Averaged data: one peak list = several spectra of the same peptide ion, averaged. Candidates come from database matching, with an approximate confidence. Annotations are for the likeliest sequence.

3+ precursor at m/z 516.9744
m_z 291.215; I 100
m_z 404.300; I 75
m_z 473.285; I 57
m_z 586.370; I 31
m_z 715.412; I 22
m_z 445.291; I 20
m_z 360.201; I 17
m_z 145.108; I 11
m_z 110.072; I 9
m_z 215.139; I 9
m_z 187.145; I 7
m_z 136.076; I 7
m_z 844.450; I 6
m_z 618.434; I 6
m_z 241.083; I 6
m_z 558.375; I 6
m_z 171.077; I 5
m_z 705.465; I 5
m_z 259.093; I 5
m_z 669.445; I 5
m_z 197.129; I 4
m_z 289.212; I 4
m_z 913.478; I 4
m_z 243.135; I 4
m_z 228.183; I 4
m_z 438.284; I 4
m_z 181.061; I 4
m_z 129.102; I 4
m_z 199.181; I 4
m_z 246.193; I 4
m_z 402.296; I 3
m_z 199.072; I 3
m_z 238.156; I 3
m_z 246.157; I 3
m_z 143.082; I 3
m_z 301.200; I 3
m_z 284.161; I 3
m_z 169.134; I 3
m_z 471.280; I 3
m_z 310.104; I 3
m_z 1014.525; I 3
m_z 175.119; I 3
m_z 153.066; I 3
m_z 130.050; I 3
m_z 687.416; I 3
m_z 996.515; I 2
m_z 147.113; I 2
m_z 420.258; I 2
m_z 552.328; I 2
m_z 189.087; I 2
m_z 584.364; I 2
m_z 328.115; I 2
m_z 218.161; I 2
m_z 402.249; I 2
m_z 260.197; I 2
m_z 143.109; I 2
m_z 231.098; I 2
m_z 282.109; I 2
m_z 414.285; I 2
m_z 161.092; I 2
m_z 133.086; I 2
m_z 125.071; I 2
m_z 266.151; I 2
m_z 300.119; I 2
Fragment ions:
  291.22 y1
  404.30 y2
  618.43 y4
  705.47 y5
  246.16 b1
  360.20 b3
  473.29 b4
  586.37 b5
  715.41 b6
  844.45 b7
  913.48 b8-H2O
  1014.53 b9-H2O
  218.16 a1
  445.29 a4
  558.38 a5
  687.42 a6
  161.09 internal-ST-CO
  171.08 internal-ST-H2O
  187.15 internal-TL-CO
  189.09 internal-ST
  197.13 internal-TL-H2O
  215.14 internal-TL
  231.10 internal-EE-CO
  241.08 internal-EE-H2O
  243.14 internal-LE
  259.09 internal-EE
  145.11 whole tag
Suggested sequence: [+144.1021]-TGGLLEESTLIK[+144.1021] (secure)
Modified residues: an iTRAQ 4-plex tag on the N-terminus and an iTRAQ 4-plex tag on K12
Monoisotopic mass: 1547.9014 Da
Share of listed intensity explained: 79%
Bonds covered: 9 of 11
Stretches of unproven order: T9-L10

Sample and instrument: The sample was prepared from Plasmodium falciparum. Precursors were fragmented using HCD.